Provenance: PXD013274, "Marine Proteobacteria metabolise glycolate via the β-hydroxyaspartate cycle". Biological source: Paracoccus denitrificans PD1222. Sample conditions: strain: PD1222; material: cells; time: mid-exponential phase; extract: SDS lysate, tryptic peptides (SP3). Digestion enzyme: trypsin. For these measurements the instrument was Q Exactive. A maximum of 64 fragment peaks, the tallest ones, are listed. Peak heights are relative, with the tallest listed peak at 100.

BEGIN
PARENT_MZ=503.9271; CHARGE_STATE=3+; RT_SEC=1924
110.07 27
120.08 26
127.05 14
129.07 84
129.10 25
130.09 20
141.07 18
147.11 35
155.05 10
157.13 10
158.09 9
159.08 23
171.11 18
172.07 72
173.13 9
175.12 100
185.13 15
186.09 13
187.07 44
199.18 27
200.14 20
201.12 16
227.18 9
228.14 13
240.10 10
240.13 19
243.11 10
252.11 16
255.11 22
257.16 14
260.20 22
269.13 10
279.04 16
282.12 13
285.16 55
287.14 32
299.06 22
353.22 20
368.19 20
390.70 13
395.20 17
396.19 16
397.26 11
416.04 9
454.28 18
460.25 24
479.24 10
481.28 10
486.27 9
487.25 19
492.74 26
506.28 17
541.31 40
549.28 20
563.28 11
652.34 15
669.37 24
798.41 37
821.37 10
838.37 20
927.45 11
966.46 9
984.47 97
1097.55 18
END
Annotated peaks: y1 +K = 147.11, y2 +I = 260.20, y3 +H = 397.26, y4 +G = 454.28, y5 +S = 541.31, y6 +Q = 669.37, y7 +E = 798.41, y8 +E = 927.45, y9 +G = 984.47, y9++ = 492.74, y10 +L = 1097.55, y10++ = 549.28, b2 +GA = 129.07, b3 +G = 186.09, y1-H2O = 129.10, y1-NH3 = 130.09, y6-NH3 = 652.34, y7-H2O++ = 390.70, y9-H2O = 966.46, b4-H2O = 282.12, b5-H2O = 395.20, b5-NH3 = 396.19, a3 = 158.09, int. GE-CO = 159.08, int. LG = 171.11, int. GN = 172.07, int. GE = 187.07, int. LL-CO = 199.18, int. NL-CO = 200.14, int. LL = 227.18, int. NL = 228.14, int. AGN = 243.11, int. GNL = 285.16, imm H = 110.07
Potential peptides: {"GAGNLLGEEQSGHIK": 0.99}
Theoretical neutral mass: 1508.7583 Da
Intensity explained: 62%
Protein's organism: Paracoccus denitrificans
Order taken from the database: G1-A2, N4-L5